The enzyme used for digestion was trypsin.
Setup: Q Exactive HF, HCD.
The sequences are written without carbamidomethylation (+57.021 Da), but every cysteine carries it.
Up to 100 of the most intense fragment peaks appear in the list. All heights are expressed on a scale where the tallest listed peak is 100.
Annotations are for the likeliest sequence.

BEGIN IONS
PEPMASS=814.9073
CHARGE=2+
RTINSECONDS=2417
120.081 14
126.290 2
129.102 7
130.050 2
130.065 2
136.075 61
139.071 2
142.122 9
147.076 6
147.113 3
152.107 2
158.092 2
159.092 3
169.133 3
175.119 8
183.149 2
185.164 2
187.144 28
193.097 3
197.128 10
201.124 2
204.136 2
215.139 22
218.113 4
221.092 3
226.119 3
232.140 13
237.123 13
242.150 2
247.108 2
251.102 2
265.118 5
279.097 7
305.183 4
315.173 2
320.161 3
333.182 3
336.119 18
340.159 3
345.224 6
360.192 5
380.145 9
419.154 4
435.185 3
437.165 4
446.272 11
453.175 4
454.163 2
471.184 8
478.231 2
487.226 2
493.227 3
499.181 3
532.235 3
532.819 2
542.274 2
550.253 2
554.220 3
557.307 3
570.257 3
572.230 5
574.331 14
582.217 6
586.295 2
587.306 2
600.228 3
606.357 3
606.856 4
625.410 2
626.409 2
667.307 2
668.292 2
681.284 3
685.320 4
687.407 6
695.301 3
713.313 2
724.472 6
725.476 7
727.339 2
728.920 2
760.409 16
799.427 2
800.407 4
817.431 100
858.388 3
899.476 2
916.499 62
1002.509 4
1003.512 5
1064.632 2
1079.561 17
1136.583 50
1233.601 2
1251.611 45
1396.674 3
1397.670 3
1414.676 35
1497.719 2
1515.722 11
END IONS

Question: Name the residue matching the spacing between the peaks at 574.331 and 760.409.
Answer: The match is tryptophan (W): gap 186.078, residue mass 186.079.

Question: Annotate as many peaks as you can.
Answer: 175.12 = y1 +R | 232.14 = y2 +G | 345.22 = y3 +L | 446.27 = y4 +T | 574.33 = y5 +Q | 760.41 = y6 +W | 817.43 = y7 +G | 916.50 = y8 +V | 1079.56 = y9 +Y | 1136.58 = y10 +G | 1251.61 = y11 +D | 1414.68 = y12 +Y | 1515.72 = y13 +T | 215.14 = b2 +IT | 493.23 = b4 +YD | 550.25 = b5 +G | 713.31 = b6 +Y | 1397.67 = b12 | 158.09 = y1-NH3 | 557.31 = y5-NH3 | 799.43 = y7-H2O | 800.41 = y7-NH3 | 899.48 = y8-NH3 | 1233.60 = y11-H2O | 1396.67 = y12-H2O | 1497.72 = y13-H2O | 197.13 = b2-H2O | 360.19 = b3-H2O | 532.24 = b5-H2O | 695.30 = b6-H2O | 187.14 = a2 | 685.32 = a6 | 193.10 = int(GY-CO) | 221.09 = int(GY) | 237.12 = int(TY-CO) | 247.11 = int(TY-H2O) | 251.10 = int(YD-CO) | 265.12 = int(TY) | 279.10 = int(YD) | 320.16 = int(GYV) | 336.12 = int(YDG) | 380.15 = int(TYD) | 435.19 = int(DGYV) | 437.17 = int(TYDG) | 499.18 = int(YDGY) | 136.08 = imm. Y | 159.09 = imm. W

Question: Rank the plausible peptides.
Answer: ITYDGYVGWQTLGR
Confidence: 99%

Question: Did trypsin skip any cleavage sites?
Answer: No site was missed.